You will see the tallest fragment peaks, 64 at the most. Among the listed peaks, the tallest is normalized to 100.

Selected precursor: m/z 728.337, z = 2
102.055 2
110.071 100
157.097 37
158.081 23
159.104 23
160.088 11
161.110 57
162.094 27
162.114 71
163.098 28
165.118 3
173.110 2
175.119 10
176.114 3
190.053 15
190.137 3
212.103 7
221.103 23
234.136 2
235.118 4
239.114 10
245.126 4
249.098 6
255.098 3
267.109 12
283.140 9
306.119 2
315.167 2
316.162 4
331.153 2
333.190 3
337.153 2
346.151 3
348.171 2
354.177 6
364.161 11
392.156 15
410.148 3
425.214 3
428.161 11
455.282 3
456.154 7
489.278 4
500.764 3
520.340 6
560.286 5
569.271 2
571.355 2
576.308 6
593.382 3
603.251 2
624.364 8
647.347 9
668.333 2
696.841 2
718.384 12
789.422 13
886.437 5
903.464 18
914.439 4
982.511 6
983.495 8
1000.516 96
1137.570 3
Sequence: (+42.01)-M(+15.99)EHPNAAASGVASR
Estimated confidence: very high
Formula: C58H94N20O22S | Calculated monoisotopic mass: 1454.6572 Da | Share of listed intensity explained: 59% | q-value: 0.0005 | Species: Phaeodactylum tricornutum | Measured neutral mass: 1454.659 Da | Residues the ladder does not order: G10-V11, A12-S13
What each peak is: {"y1": 175.119, "y3": 333.190, "y5": 489.278, "y6": 576.308, "y7": 647.347, "y8": 718.384, "y9": 789.422, "y10": 903.464, "y11": 1000.516, "y11++": 500.764, "y12": 1137.570, "b1": 190.053, "b3": 456.154, "y2-NH3": 245.126, "y3-NH3": 316.162, "y10-NH3": 886.437, "y11-H2O": 982.511, "y11-NH3": 983.495, "y12-H2O++": 560.286, "b2-CH4SO": 255.098, "b3-CH4SO": 392.156, "b5-CH4SO": 603.251, "a3": 428.161, "GV internal": 157.097, "PN internal": 212.103, "HP internal": 235.118, "EH-CO internal": 239.114, "EH-H2O internal": 249.098, "EH internal": 267.109, "PNA internal": 283.140, "ASGV internal": 315.167, "EHP-H2O internal": 346.151, "PNAA internal": 354.177, "EHP internal": 364.161, "PNAAA internal": 425.214, "imm. E": 102.055, "imm. H": 110.071}

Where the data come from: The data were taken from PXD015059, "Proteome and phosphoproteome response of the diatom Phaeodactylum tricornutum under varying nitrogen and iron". Sample organism: Phaeodactylum tricornutum. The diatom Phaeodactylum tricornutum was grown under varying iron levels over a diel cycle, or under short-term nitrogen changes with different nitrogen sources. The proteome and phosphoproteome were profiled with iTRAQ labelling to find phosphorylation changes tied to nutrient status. Sample conditions: material: cells. The proteins had been digested by trypsin. The data come from LTQ Orbitrap Velos.